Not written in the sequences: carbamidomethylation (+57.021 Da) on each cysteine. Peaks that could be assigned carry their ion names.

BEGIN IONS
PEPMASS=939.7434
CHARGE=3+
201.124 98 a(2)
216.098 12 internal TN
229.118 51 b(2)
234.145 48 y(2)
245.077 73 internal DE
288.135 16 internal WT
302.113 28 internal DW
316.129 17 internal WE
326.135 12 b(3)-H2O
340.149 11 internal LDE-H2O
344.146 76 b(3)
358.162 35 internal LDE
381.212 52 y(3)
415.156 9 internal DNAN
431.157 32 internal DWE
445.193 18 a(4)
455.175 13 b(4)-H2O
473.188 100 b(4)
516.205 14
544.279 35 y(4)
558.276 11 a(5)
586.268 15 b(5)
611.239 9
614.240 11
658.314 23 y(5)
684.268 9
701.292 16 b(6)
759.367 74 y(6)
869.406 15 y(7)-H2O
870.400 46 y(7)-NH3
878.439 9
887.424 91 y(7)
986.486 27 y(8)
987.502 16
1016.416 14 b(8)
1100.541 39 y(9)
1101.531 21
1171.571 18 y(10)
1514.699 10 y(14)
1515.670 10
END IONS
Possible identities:
- DLDEIDWEWTGGDNANVQTNYFSK (firm, 99%)
Modified residues: none
Share of listed intensity explained: 92%
Bond coverage: 16 of 23
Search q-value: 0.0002
Stretches of unproven order: D1-L2, W7-E8, W9-T10, G11-N14, S23-K24

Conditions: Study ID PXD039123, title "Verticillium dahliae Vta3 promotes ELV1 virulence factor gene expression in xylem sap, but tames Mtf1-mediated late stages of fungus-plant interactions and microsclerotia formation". This one is from Verticillium dahliae JR2. Conditions of this sample: strain: JR2; material: mycelium; medium: potato dextrose medium; time: 5 days growth; extract: GFP-Trap pull-down eluate. Cleavage enzyme: trypsin. The spectra were recorded on Q Exactive HF. Fragment m/z values are singly charged equivalents where a charge could be assigned, and as recorded otherwise.